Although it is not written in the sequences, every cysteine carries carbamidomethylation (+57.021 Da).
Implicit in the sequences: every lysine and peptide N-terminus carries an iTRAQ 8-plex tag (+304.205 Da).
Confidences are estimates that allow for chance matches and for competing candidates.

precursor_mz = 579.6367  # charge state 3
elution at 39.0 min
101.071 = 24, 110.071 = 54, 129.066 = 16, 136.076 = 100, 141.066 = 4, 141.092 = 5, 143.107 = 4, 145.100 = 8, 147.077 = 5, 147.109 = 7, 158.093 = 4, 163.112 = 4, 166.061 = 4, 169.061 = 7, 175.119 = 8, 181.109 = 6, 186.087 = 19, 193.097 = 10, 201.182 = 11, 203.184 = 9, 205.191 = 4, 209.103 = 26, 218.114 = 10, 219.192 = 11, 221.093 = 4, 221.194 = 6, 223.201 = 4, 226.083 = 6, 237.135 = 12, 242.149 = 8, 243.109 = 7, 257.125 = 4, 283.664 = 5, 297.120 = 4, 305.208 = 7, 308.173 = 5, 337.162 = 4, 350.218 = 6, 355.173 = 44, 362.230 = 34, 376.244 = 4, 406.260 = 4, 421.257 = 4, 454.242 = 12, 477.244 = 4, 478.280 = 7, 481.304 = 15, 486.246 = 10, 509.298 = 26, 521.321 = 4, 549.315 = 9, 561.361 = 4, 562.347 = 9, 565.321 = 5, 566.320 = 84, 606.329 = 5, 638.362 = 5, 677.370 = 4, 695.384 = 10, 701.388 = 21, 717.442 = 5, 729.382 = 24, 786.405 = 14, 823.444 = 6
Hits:
  GFGYGQGAGALVHAQ (prob. 99%)
PTMs: only the fixed ones
Precursor mass error: -3.8 ppm
Share of listed intensity explained: 76%
Residues whose order the peaks leave open: G7-A8, A10-L11
Peak identities: 101.071 is Q immonium; 110.071 is H immonium; 129.066 is y1-18; 136.076 is Y immonium; 147.077 is y1; 158.093 is internal GQ-28; 181.109 is internal HA-28; 186.087 is internal GQ; 193.097 is internal GY-28; 209.103 is internal HA; 218.114 is y2; 221.093 is internal GY; 237.135 is internal VH; 242.149 is internal GAL; 243.109 is internal GQG; 257.125 is internal QGA; 308.173 is internal VHA; 337.162 is y3-18; 350.218 is internal LVH; 355.173 is y3; 362.230 is b1; 421.257 is internal ALVH; 454.242 is y4; 481.304 is a2; 509.298 is b2; 566.320 is b3; 638.362 is y6; 695.384 is y7; 701.388 is a4; 729.382 is b4; 786.405 is b5; 823.444 is y9

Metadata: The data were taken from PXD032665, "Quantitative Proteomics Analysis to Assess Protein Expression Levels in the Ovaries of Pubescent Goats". The sample derives from Capra hircus. Experimental condition: strain: Anhui white goat; material: ovary; itraq mix: prepubertal and pubertal ovaries. Protein digestion was performed with trypsin. Which instrument? Q Exactive HF.